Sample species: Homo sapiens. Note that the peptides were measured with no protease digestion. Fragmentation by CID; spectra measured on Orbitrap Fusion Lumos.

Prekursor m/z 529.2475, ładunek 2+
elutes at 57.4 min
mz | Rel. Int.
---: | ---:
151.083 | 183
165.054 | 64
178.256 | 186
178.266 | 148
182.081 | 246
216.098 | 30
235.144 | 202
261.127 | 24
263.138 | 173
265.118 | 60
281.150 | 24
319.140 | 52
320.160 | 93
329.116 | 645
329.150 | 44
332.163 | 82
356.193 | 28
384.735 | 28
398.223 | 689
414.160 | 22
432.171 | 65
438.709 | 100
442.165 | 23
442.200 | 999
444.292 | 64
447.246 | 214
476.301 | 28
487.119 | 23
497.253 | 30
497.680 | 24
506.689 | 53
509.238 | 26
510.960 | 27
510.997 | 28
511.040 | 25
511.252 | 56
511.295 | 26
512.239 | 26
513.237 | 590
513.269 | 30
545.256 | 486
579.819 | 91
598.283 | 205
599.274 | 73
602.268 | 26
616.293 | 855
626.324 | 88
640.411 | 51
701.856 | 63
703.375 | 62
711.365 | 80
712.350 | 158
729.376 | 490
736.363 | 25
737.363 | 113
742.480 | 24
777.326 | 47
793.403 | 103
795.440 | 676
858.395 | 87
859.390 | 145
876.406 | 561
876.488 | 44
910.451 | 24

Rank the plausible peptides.
TNSELALM(ox)Y [0.99]

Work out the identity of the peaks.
[(182.081, "y1"), (329.116, "y2"), (442.200, "y3"), (513.237, "y4"), (626.324, "y5"), (216.098, "b2"), (432.171, "b4"), (545.256, "b5"), (616.293, "b6"), (729.376, "b7"), (876.406, "b8"), (265.118, "y2-64"), (414.160, "b4-18"), (598.283, "b6-18"), (711.365, "b7-18"), (712.350, "b7-17"), (858.395, "b8-18"), (859.390, "b8-17"), (261.127, "internal LM(ox)"), (332.163, "internal ALM(ox)")]

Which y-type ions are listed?
y1, y2, y3, y4 and y5.

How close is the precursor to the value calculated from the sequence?
The error is +0.6 ppm, given a calculated m/z of 529.2472.